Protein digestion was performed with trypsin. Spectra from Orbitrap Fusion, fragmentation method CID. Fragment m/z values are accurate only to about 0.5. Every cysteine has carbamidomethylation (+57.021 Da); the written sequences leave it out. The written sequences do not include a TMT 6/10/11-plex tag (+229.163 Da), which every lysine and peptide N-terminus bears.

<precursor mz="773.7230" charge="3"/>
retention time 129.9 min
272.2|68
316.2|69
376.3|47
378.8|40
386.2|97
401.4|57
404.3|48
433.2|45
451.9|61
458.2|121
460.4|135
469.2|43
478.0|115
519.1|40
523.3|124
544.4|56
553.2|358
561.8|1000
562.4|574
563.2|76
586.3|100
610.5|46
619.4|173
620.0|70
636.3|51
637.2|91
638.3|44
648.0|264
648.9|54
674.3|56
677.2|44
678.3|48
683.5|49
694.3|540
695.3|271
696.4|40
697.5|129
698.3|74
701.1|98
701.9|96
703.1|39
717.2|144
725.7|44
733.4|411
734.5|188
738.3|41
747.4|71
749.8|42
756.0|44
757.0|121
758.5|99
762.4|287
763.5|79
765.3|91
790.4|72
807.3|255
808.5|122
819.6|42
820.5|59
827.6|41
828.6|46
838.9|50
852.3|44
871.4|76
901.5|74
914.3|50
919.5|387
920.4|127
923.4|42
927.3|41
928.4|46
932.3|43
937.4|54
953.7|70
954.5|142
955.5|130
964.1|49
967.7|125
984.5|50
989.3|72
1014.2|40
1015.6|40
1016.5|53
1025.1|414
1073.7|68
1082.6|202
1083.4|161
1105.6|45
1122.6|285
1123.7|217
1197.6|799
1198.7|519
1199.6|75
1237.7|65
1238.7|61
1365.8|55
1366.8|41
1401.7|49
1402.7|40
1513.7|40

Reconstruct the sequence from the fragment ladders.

Precursor (3+) at m/z 773.7230: neutral mass 2318.147 Da.

y series read C-terminus first; origin at water plus a proton (19.018):
y2 272.2: +253.2 = a gap consistent with P + R
y3 386.2: +114.0 = N
y4 523.3: +137.1 = H
y5 637.2: +113.9 = N
y6 694.3: +57.1 = G
y7 807.3: +113.0 = L/I
y8 954.5: +147.2 = F
y10 1122.6: +168.1 = a gap consistent with A + P
y11 1237.7: +115.1 = D
Interval from the last y ion to the full peptide (MH+): 1081.5 = an unresolved gap

In the b series, reading runs from the N-terminus and begins at a proton (1.007):
b2 458.2: +457.2 = a gap consistent with D + L/I, or E + V, or M + P, or N + N, after taking off the terminal +229.16
b3 586.3: +128.1 = Q
b4 733.4: +147.1 = F
b5 919.5: +186.1 = W
b6 1082.6: +163.1 = Y
b7 1197.6: +115.0 = D
b9 1365.8: +168.2 = a gap consistent with A + P

What the steps support is [gap 457.2]QFWYD[gap 168.2]FLGNHN[gap 253.2]; they leave the rest open. Leu and Ile weigh the same, so both are written L.

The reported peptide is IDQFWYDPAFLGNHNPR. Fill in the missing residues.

The gap of 457.2 is (tmt)-ID, calculated 457.274.
The gap of 168.2 is PA, calculated 168.090.
The gap of 253.2 is PR, calculated 253.154.
Peptide mass: 2318.144 Da (calculated).

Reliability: 99%
Peak annotations: 561.8 y10++, 1197.6 b7, 694.3 y6, 1198.7 b7 isotope, 733.4 b4, 919.5 b5, 1122.6 y10, 695.3 y6 isotope, 648.0 b8++, 807.3 y7, 1123.7 y10 isotope, 1082.6 b6, 734.5 b4 isotope, 619.4 y11++ or y5-H2O, 1083.4 b6 isotope, 954.5 y8, 460.4 b5++, 920.4 b5 isotope, 967.7 b14++, 523.3 y4, 808.5 y7 isotope, 458.2 b2, 757.0 b10++, 478.0 y8++, 586.3 b3, 701.1 y12++, 386.2 y3, 637.2 y5, 901.5 b5-H2O, 790.4 y7-NH3, 272.2 y2, 1237.7 y11, 1238.7 y11 isotope, 1365.8 b9, 937.4 y8-NH3, 1105.6 y10-NH3, 638.3 y5 isotope, 1366.8 b9 isotope